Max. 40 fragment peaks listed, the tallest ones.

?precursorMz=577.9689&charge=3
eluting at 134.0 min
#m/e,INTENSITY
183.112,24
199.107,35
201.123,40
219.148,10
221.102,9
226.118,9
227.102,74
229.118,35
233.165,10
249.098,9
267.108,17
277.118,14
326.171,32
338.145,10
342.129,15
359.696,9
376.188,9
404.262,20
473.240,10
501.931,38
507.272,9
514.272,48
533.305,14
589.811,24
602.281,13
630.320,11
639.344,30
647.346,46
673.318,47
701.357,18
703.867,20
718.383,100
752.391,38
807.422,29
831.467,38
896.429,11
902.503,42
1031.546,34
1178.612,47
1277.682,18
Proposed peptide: LDPEVFEAIANETKR (0.99)
Share of listed intensity explained: 81% | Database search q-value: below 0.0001 | Neutral mass: 1730.885 Da | Order not shown by the fragments: L1-D2, T13-R15
Marked peaks:
199.107,int(PE-CO)
201.123,a2
227.102,int(PE)
229.118,b2
277.118,int(FE)
326.171,b3
342.129,int(DPE)
359.696,y6²⁺
376.188,int(EVF)
404.262,y3
473.240,int(PEVF)
501.931,y13³⁺
507.272,y9-H2O²⁺
533.305,y4
589.811,y10²⁺
602.281,int(PEVFE)
630.320,y5-NH3
639.344,y11²⁺
647.346,y5
673.318,int(PEVFEA)
703.867,y12²⁺
718.383,y6
752.391,y13²⁺
831.467,y7
902.503,y8
1031.546,y9
1178.612,y10
1277.682,y11

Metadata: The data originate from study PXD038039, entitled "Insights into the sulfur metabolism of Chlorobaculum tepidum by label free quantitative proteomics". The sample is from Chlorobaculum tepidum TLS. Sample conditions: material: whole cell lysate; time: 40 hours post incubation. Proteolysis: trypsin. These are HCD spectra.